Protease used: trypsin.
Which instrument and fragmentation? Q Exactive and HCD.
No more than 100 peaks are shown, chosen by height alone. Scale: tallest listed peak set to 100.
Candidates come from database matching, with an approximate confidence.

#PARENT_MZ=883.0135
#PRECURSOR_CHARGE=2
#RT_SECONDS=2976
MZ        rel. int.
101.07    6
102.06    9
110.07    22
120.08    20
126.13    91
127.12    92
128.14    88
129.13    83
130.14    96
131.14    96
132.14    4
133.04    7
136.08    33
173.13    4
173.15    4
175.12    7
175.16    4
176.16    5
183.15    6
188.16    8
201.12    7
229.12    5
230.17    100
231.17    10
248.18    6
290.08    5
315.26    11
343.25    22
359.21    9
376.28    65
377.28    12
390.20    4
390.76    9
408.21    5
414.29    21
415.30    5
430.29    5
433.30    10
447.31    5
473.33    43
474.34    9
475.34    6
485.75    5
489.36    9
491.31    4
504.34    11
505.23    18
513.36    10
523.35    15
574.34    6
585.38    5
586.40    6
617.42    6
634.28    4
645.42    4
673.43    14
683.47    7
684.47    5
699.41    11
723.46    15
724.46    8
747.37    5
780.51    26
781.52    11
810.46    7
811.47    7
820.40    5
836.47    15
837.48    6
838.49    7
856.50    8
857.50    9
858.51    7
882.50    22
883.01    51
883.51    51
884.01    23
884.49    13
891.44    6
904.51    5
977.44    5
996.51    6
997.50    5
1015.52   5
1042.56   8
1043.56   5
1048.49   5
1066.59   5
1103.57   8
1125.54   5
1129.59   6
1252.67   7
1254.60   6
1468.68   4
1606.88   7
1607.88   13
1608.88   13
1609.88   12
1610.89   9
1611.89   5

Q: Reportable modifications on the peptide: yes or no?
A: Yes, record a TMT 6/10/11-plex tag on the N-terminus and a TMT 6/10/11-plex tag on K12.

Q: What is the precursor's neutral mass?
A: 1764.012 Da, the result of (m/z minus 1.00728) times 2.

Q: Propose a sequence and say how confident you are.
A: (+229.16)-LAVGEVEDSIFK(+229.16) (confidence 99%)

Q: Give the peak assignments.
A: cleaved tag = 230.17, tag reporter = 130.14, tag reporter = 131.14, tag reporter = 127.12, tag reporter = 126.13, tag reporter = 128.14, tag reporter = 129.13, y1 = 376.28, precursor 2+ 13C = 883.51, precursor 2+ = 883.01, precursor 2+ 13C2 = 884.01, b1 = 343.25, b2 = 414.29, imm(F) = 120.08, y2 = 523.35, y4 = 723.46, y1 13C = 377.28, a1 = 315.26, b5 = 699.41, b3 = 513.36, cleaved tag 13C = 231.17, imm(E) = 102.06, b8 = 1042.56, y4 13C = 724.46, y5 = 838.49, y9 = 1252.67, b9 = 1129.59, b8 13C = 1043.56, b2 13C = 415.30, y7 = 1066.59, tag reporter 13C = 132.14